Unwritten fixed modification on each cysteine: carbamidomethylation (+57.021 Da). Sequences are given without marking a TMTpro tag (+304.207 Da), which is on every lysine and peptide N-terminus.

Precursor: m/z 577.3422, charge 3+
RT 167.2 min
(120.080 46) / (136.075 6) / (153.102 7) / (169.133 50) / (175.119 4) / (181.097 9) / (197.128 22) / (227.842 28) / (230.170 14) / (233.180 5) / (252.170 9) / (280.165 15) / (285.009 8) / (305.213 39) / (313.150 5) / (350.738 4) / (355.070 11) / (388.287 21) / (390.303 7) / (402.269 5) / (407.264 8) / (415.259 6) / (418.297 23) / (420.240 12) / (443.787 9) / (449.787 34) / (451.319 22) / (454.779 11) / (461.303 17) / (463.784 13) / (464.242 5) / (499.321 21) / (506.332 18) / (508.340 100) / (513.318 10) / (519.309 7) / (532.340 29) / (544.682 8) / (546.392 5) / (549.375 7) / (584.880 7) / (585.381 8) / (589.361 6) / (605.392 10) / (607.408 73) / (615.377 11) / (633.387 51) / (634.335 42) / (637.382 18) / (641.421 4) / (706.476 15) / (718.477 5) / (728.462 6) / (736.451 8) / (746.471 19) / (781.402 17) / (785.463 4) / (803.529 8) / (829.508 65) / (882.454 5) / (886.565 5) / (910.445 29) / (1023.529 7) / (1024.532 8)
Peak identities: y1 +K at 451.319, y2 +G at 508.340, y3 +V at 607.408, y4 +V at 706.476, y5 +P at 803.529, y5^2+ at 402.269, b1 +L at 418.297, b2 +N at 532.340, b3 +T at 633.387, b4 +I at 746.471, b6 +T(+79.97)P at 1024.532, y6-H3PO4 at 886.565, y6-H3PO4^2+ at 443.787, b3-H2O at 615.377, b4-H2O at 728.462, b5-H3PO4 at 829.508, a1 at 390.303, a3 at 605.392, a4 at 718.477, prec-H3PO4^3+ at 544.682, int(PV-CO) at 169.133, int(PV) at 197.128, tag ion at 305.213
Potential peptides:
#1 LNTIT(+79.97)PVVGK: 0.99
Chemical formula: C63[13C]14H135N14[15N]4O23P; Calculated monoisotopic mass: 1729.0036 Da; Precursor mass error: +0.7 ppm; Explained intensity: 53%; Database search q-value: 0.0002; From protein: Chromodomain-helicase-DNA-binding protein 8 (CHD8, Q9HCK8); Residues: 533-542; Organism: Homo sapiens; Stretches of unproven order: none

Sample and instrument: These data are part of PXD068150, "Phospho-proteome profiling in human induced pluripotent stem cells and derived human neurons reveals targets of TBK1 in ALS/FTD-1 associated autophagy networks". Species of origin: Homo sapiens. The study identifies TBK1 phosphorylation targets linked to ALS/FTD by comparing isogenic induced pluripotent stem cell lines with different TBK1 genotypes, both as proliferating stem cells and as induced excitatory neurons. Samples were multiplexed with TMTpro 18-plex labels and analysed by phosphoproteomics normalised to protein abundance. Sample conditions: method: TMTpro 18-plex, Orbitrap HCD MS2. Digestion protease: trypsin. Fragmentation | HCD.